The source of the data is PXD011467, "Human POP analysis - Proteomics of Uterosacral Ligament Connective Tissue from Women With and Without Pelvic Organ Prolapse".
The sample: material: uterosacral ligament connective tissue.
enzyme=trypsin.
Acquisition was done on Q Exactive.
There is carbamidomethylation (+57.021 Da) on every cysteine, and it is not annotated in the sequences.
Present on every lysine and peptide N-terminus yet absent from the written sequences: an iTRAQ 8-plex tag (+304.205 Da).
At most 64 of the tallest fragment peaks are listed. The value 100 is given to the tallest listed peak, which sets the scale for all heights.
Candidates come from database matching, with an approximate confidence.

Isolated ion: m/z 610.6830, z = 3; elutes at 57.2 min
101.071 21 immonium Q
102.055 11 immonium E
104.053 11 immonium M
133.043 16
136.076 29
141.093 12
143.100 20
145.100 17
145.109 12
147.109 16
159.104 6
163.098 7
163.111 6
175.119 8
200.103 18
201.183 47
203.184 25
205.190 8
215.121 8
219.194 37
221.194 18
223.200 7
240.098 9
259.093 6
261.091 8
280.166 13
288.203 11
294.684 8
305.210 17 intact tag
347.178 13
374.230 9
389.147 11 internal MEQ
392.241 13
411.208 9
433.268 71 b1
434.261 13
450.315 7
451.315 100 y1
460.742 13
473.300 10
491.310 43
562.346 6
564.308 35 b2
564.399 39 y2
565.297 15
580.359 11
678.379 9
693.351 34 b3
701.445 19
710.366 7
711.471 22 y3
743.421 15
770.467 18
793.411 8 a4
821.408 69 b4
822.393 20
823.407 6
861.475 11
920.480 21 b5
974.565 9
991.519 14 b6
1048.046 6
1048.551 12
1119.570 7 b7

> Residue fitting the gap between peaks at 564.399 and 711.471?
Between the peaks lies a gap of 147.072, matching phenylalanine (F), for which the residue mass is 147.068.

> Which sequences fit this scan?
QMEQVAQFLK
Match confidence: 0.99